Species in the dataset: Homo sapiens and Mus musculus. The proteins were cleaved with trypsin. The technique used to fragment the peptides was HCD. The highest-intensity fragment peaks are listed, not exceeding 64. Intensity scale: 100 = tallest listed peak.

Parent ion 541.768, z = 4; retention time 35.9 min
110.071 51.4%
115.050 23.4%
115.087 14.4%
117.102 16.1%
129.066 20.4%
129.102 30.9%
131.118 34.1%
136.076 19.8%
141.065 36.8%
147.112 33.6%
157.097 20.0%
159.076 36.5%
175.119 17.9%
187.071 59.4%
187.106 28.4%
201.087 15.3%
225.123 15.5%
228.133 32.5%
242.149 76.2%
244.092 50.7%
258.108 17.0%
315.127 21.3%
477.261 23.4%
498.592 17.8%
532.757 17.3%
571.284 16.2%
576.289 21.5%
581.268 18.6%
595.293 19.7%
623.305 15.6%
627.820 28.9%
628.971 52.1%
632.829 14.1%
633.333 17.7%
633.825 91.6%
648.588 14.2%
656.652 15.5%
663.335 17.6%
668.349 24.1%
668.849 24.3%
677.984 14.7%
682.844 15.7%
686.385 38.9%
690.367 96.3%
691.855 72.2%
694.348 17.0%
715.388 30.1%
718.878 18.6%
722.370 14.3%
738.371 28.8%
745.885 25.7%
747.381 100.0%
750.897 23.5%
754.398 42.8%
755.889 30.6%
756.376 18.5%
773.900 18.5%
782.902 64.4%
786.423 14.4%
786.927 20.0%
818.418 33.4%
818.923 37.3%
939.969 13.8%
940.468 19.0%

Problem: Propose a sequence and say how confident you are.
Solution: ADVGGEAAGTAINHSHM[+15.9949]LLQR - 0.99

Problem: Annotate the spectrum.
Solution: 747.381 (y13^2), 782.902 (y14^2), 187.071 (b2), 110.071 (immonium H), 244.092 (int GGE), 818.923 (y15^2 M+1), 159.076 (a2), 818.418 (y15^2), 715.388 (y13-64^2), 738.371 (y13-18^2), 668.849 (y11^2 M+1), 668.349 (y11^2), 576.289 (y9^2), 315.127 (int GGEA), 786.927 (y15-64^2 M+1), 940.468 (y18^2 M+1), 718.878 (y12^2), 773.900 (y14-18^2), 175.119 (y1), 498.592 (y13^3), 633.333 (y10^2 M+1), 258.108 (int GEA), 786.423 (y15-64^2), 632.829 (y10^2), 939.969 (y18^2)

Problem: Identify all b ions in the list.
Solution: b2.

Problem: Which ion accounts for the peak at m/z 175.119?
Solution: It is y1 at m/z 175.119: the last residue (R), charge 1+.

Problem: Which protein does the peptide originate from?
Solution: BTB/POZ domain-containing protein 17 (Btbd17, Q9DB72, Mus musculus), residues 32 to 52.